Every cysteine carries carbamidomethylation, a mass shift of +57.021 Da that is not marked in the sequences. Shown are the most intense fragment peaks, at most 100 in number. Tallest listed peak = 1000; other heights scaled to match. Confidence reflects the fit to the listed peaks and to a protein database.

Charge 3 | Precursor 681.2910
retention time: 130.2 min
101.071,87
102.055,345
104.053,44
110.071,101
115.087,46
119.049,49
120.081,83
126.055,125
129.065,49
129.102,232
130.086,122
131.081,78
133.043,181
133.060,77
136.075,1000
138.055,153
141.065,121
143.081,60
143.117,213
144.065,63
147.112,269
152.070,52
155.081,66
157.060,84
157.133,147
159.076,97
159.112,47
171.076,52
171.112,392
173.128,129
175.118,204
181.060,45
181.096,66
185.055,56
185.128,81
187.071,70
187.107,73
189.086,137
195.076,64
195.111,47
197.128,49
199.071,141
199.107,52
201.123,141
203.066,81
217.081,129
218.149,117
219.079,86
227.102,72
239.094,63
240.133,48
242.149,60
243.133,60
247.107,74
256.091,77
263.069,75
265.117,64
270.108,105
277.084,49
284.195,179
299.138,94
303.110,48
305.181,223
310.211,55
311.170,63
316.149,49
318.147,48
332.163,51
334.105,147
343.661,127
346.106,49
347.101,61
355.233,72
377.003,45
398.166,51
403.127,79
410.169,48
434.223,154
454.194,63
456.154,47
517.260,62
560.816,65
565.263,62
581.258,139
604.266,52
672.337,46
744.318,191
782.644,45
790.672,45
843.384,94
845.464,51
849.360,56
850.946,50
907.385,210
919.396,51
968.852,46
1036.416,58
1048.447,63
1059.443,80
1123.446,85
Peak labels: 147.112 -> y1; 218.149 -> y2; 305.181 -> y3; 434.223 -> y4; 581.258 -> y5; 744.318 -> y6; 907.385 -> y7; 454.194 -> y7²⁺; 1036.416 -> y8; 1123.446 -> y9; 171.112 -> b2; 284.195 -> b3; 355.233 -> b4; 919.396 -> b9; 129.102 -> y1-H2O; 130.086 -> y1-NH3; 201.123 -> y2-NH3; 517.260 -> y5-CH4SO; 843.384 -> y7-CH4SO; 143.117 -> a2; 303.110 -> int. CAA; 332.163 -> int. IAM[+15.9949]; 334.105 -> int. AM[+15.9949]D; 347.101 -> int. DCA; 102.055 -> imm(E); 104.053 -> imm(M); 133.043 -> imm(C(cam)); 136.075 -> imm(Y)
Proposed sequence: VAIAM[+15.9949]DCAASEYYM[+15.9949]ESAK
Reliability: almost certain, 99%
Formula: C85H132N20O32S3
Precursor error: +1.6 ppm
Share of listed intensity explained: 48%
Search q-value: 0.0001
Measured neutral mass: 2040.851 Da

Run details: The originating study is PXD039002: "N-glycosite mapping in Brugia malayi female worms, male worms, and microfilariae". The specimen is from Brugia malayi. Experimental condition: material: whole worms; time: adult male; treatment: PNGase F deglycosylation in 18O water; extract: total tryptic peptides (no enrichment). Proteins were proteolysed with trypsin. These spectra were measured on Q Exactive.